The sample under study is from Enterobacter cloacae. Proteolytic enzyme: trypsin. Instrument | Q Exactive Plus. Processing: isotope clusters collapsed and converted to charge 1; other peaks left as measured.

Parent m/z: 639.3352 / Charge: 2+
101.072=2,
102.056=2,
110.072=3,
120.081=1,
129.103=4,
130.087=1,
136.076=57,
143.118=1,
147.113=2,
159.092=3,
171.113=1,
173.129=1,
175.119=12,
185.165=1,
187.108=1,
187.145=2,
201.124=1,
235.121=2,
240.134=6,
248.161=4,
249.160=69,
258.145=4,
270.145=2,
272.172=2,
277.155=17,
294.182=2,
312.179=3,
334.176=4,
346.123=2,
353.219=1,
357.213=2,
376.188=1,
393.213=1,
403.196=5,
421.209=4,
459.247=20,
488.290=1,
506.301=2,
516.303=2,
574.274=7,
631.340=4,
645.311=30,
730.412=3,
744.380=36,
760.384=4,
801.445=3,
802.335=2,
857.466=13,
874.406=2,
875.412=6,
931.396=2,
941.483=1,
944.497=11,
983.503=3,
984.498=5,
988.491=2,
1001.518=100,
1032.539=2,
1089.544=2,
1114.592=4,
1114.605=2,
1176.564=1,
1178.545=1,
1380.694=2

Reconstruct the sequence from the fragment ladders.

With m/z 639.3352 and charge 2+, the precursor has a neutral mass of 1276.656 Da.

The y series goes from the C-terminus, and its starting value is water plus a proton (19.018):
y1 175.119: +156.101 = R
y2 312.179: +137.060 = H
y3 459.247: +147.068 = F
y4 574.274: +115.027 = D
y5 645.311: +71.037 = A
y6 744.380: +99.069 = V
y7 857.466: +113.086 = L/I
y8 944.497: +87.031 = S
y9 1001.518: +57.021 = G
y10 1114.605: +113.087 = L/I
From the last y ion up to MH+: 163.06 = Y

We read the b series from the N-terminus, starting from a proton (1.007):
b2 277.155: +276.148 = a gap that may be L/I + Y (this step gives no order)
b3 334.176: +57.021 = G
b4 421.209: +87.033 = S

The sequence assigned to this spectrum is YIGSLVADFHR, and its computed mass is 1276.656 Da. These steps cannot tell L from I.

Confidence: secure, 99%
Peak annotations:
- 175.119: y1 +R
- 312.179: y2 +H
- 459.247: y3 +F
- 574.274: y4 +D
- 645.311: y5 +A
- 744.380: y6 +V
- 857.466: y7 +L
- 944.497: y8 +S
- 1001.518: y9 +G
- 1114.605: y10 +I
- 277.155: b2 +YI
- 334.176: b3 +G
- 421.209: b4 +S
- 983.503: y9-H2O
- 984.498: y9-NH3
- 403.196: b4-H2O
- 249.160: a2
- 393.213: a4
- 143.118: int(IG-CO)
- 171.113: int(IG)
- 173.129: int(SL-CO)
- 201.124: int(SL)
- 240.134: int(IGS-H2O)
- 258.145: int(IGS)
- 357.213: int(GSLV)
- 110.072: imm H
- 120.081: imm F
- 136.076: imm Y